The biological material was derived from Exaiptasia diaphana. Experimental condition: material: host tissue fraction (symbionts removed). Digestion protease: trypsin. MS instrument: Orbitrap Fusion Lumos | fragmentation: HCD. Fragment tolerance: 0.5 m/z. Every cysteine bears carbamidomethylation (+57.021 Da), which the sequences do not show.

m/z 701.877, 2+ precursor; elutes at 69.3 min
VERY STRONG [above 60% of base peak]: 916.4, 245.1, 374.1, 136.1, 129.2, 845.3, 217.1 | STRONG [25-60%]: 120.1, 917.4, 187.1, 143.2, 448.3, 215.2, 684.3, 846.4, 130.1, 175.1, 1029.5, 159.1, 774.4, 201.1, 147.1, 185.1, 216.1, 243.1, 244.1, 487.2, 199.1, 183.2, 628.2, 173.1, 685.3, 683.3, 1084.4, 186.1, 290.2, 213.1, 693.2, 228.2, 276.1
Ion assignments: y1-H2O at 129.2 | y1 at 147.1 | a2 at 217.1 | b2 at 245.1 | b3 at 374.1 | y4 at 448.3 | b4 at 487.2 | y7 at 774.4 | y8 at 845.3 | y8 iso1 at 846.4 | y9 at 916.4 | y9 iso1 at 917.4 | y10 at 1029.5
Sequence: DEELAANLVTLSK, 99%
PTMs: none
Explained intensity: 45%
Source protein: PDZ domain-containing protein (A0A913YCV7)
Location: 340-352
Species: Exaiptasia diaphana
Precursor neutral mass: 1401.739 Da
Residues the ladder does not order: D1-E2, N7-V9, T10-S12